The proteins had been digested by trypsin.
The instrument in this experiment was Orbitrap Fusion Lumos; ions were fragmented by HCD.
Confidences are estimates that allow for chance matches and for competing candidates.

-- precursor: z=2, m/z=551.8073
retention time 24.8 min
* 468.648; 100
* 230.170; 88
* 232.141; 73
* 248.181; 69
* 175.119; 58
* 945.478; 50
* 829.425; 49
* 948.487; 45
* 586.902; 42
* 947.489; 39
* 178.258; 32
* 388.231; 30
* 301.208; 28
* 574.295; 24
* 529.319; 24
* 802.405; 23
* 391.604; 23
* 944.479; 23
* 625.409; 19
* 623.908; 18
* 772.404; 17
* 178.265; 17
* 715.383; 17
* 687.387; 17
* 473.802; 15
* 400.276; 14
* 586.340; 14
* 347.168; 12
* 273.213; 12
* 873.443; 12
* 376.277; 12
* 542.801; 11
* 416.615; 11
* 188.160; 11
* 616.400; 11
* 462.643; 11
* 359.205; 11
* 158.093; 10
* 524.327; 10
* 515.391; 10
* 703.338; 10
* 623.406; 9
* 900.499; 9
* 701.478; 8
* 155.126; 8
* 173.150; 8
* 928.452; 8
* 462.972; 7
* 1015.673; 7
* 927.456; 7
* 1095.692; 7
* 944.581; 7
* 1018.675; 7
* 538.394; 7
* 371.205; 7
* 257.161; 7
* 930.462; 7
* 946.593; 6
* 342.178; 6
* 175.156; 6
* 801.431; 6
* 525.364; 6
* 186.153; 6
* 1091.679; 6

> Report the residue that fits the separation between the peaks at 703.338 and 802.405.
The gap comes to 99.067. The residue that fits is valine (V), residue mass 99.068.

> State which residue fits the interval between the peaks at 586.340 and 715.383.
The gap comes to 129.043. The residue that fits is glutamate (E), residue mass 129.043.

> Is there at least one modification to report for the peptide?
Yes, the peptide bears a TMT 6/10/11-plex tag on the N-terminus.

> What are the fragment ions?
* 175.119 = y1
* 388.231 = y4
* 574.295 = y6
* 703.338 = y7
* 802.405 = y8
* 301.208 = b1
* 400.276 = b2
* 529.319 = b3
* 586.340 = b4
* 715.383 = b5
* 772.404 = b6
* 829.425 = b7
* 158.093 = y1-17
* 257.161 = y2-17
* 371.205 = y4-17
* 273.213 = a1
* 687.387 = a5
* 801.431 = a7
* 542.801 = p-18^2+
* 230.170 = cleaved tag

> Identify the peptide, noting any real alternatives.
[+229.1629]-AVEGEGGVR (very high)

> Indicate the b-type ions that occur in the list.
b1, b2, b3, b4, b5, b6 and b7.

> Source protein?
Transmembrane protein 67 (Tmem67, A0A8C2LRT0), residues 662 to 670.

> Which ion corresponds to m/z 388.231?
m/z 388.231, ion y4, the last 4 residues (GGVR), charge 1+.